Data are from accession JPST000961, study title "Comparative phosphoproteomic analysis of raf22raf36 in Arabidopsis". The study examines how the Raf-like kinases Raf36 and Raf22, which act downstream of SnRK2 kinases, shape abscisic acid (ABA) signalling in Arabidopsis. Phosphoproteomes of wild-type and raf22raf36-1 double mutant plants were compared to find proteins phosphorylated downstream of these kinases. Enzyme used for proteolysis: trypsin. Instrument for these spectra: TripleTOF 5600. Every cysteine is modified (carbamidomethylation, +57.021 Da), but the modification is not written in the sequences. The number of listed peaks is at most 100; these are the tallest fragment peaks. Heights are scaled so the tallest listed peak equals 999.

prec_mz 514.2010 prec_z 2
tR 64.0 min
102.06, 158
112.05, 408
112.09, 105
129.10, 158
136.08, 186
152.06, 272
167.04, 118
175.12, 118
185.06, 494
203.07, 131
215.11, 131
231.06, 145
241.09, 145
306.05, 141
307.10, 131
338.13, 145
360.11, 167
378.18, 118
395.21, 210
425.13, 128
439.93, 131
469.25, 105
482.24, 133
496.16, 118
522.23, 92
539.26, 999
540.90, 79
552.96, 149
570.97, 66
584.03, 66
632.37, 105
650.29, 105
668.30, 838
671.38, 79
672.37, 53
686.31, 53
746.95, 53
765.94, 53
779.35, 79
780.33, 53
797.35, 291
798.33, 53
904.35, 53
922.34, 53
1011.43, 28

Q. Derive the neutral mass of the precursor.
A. With 1.00728 as the proton mass, (m/z − 1.00728) × 2 = 1026.387 Da.

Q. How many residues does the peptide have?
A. The peptide has 9 residues.

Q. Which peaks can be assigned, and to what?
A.
175.12  y1+ +R
395.21  y3+ +YG
482.24  y4+ +S
539.26  y5+ +G
668.30  y6+ +E
797.35  y7+ +E
231.06  b2+ +DD
360.11  b3+ +E
215.11  y2-NH3+
378.18  y3-NH3+
522.23  y5-NH3+
650.29  y6-H2O+
780.33  y7-NH3+
203.07  a2+
102.06  Imm-E
112.09  Imm-R-NH3
136.08  Imm-Y

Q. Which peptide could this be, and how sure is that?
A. DDEEGSYGR [99%]

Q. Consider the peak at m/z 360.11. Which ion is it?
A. The annotation at m/z 360.11 is b3+, which stands for the first 3 residues (DDE), charge 1+.

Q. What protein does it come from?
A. Uncharacterized protein At5g39570 (At5g39570, Q9FKA5), residues 341 to 349 (shared; other genes: 1).

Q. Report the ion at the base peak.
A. The peak at m/z 539.26 comes from y5+, that is, the last 5 residues (GSYGR), charge 1+.